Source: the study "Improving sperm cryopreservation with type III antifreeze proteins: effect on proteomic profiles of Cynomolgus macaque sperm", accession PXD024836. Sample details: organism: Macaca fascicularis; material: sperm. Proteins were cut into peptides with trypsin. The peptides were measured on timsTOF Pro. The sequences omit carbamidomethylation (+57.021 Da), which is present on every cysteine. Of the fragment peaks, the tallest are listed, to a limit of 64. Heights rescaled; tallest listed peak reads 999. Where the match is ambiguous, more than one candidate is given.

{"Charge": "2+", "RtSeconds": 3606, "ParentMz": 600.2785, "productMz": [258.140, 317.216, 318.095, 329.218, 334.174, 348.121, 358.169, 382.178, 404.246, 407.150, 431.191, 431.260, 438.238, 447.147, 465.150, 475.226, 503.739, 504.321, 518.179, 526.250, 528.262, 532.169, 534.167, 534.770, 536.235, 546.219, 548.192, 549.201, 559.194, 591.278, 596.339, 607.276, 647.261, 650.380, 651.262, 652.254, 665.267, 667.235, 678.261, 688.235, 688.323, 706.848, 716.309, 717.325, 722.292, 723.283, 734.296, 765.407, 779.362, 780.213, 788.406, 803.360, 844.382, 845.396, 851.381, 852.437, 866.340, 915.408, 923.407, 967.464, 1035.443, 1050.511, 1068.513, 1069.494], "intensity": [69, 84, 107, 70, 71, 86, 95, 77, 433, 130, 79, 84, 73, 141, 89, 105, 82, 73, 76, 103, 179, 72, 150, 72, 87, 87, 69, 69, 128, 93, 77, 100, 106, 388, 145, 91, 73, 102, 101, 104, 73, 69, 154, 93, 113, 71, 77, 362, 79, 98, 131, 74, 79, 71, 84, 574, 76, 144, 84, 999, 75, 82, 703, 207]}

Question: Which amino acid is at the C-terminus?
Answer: K, that is, lysine.

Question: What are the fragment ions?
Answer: 317.216 -> y(3) +AVK; 404.246 -> y(4) +S; 650.380 -> y(6) +FV; 765.407 -> y(7) +D; 852.437 -> y(8) +S; 967.464 -> y(9) +D; 1068.513 -> y(10) +T; 348.121 -> b(3) +MTD; 475.226 -> y(9)-H2O++; 1050.511 -> y(10)-H2O; 526.250 -> y(10)-NH3++; 532.169 -> b(5)-H2O; 1035.443 -> b(10)-H2O; 591.278 -> precursor-H2O++; 334.174 -> int. FVS

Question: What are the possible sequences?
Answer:
* MTDSDFVSAVK, probability 99%